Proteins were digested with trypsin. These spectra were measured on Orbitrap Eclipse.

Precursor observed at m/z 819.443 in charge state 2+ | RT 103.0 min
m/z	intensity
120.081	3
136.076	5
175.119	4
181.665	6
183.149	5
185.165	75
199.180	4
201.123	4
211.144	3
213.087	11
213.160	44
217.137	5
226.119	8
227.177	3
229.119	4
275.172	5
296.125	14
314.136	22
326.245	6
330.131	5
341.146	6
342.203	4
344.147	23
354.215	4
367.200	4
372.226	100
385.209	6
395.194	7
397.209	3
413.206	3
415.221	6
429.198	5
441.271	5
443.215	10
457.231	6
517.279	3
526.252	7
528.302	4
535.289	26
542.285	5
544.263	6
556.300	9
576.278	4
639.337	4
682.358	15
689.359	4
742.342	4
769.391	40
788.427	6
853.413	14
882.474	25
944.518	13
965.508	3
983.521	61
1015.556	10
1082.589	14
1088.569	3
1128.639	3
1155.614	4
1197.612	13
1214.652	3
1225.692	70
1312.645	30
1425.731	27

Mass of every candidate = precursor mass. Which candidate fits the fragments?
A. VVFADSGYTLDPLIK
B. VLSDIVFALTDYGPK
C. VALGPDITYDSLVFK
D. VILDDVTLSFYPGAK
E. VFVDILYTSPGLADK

VILDDVTLSFYPGAK (D). Matched b and y ions stand at 0 for A, 5 for B, 0 for C, 15 for D and 1 for E.

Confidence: confident
Matched peaks:
m/z 120.081: imm F
m/z 136.076: imm Y
m/z 185.165: a2
m/z 199.180: int IL-CO
m/z 201.123: y2-NH3
m/z 213.160: b2
m/z 226.119: int PGA
m/z 227.177: int IL
m/z 229.119: int LD
m/z 275.172: y3
m/z 326.245: b3
m/z 330.131: int DDV
m/z 342.203: int ILD
m/z 344.147: int LDD
m/z 354.215: y4-H2O
m/z 372.226: y4
m/z 441.271: b4
m/z 443.215: int LDDV
m/z 457.231: int ILDD
m/z 528.302: a5
m/z 535.289: y5
m/z 556.300: b5
m/z 682.358: y6
m/z 769.391: y7
m/z 882.474: y8
m/z 965.508: y9-H2O
m/z 983.521: y9
m/z 1082.589: y10
m/z 1197.612: y11
m/z 1312.645: y12
m/z 1425.731: y13